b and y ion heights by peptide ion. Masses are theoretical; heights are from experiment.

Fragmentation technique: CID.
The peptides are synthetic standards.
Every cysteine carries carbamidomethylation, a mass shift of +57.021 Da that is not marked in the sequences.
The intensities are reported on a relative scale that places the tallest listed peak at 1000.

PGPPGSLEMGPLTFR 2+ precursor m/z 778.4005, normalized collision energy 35
252.134 12 b3
322.187 12 y2
349.187 8 b4
406.208 15 b5
411.221 8 y7++
423.235 25 y3
493.241 15 b6
532.284 35 y9++
536.319 15 y4
604.311 22 y11++
606.325 36 b7
633.372 68 y5
652.837 48 y12++
690.393 87 y6
701.363 1000 y13++
729.874 146 y14++
735.367 73 b8
821.434 87 y7
866.408 46 b9
923.429 28 b10
950.476 72 y8
1020.482 10 b11
1063.560 41 y9
1133.566 23 b12
1150.593 35 y10
1207.614 47 y11
1234.614 7 b13
1304.667 103 y12
1381.682 26 b14
1401.719 4 y13
1458.741 11 y14

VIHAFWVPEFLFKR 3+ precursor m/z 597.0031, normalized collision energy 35
175.119 12 y1
211.132 2 b4++
213.160 19 b2
225.645 1 y3++
282.187 13 y4++
284.666 4 b5++
303.214 18 y2
350.219 218 b3
355.721 123 y5++
377.705 50 b6++
420.242 9 y6++
421.256 79 b4
427.240 42 b7++
450.282 161 y3
475.766 19 b8++
518.303 71 y8++
540.287 34 b9++
563.366 156 y4
568.324 87 b5
611.343 62 y9++
613.821 26 b10++
670.364 14 b11++
684.877 464 y10++
710.435 211 y5
720.395 816 y11++
743.898 5 b12++
754.404 253 b6
788.925 1000 y12++
839.477 73 y6
845.467 23 y13++
853.472 401 b7
936.530 562 y7
950.525 3 b8
1035.599 28 y8
1079.567 44 b9
1221.678 14 y9
1226.636 9 b10
1339.720 3 b11
1368.746 15 y10
1439.783 1 y11
1486.788 2 b12

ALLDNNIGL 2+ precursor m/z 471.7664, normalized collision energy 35
185.128 187 b2
189.123 708 y2
298.213 256 b3
302.207 221 y3
413.239 344 b4
527.282 393 b5
530.293 234 y5
641.325 405 b6
645.320 305 y6
754.409 1000 b7
758.404 118 y7
811.431 875 b8
871.488 5 y8

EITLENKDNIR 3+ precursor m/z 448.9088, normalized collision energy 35
175.119 35 y1
201.627 28 y3++
243.134 65 b2
259.140 11 y4++
288.203 53 y2
323.188 91 y5++
344.182 88 b3
380.209 883 y6++
402.246 109 y3
414.727 25 b7++
444.730 3 y7++
472.240 9 b8++
501.272 589 y8++
517.273 162 y4
529.262 4 b9++
551.796 1000 y9++
585.804 4 b10++
586.308 15 b5
608.338 9 y10++
645.368 9 y5
700.351 4 b6
759.411 1 y6
828.446 1 b7
1001.537 1 y8

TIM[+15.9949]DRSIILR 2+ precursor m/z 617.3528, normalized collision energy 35
175.119 31 y1
215.139 22 b2
288.203 41 y2
317.155 1 b5++
362.174 14 b3
379.256 1000 y6++
401.287 68 y3
417.213 23 b7++
436.769 59 y7++
473.755 11 b8++
477.201 24 b4
510.287 23 y8++
514.371 46 y4
530.297 18 b9++
566.829 28 y9++
601.403 113 y5
633.302 20 b5
720.334 7 b6
757.504 27 y6
833.419 42 b7
872.531 3 y7
946.503 87 b8
1019.567 2 y8
1059.587 153 b9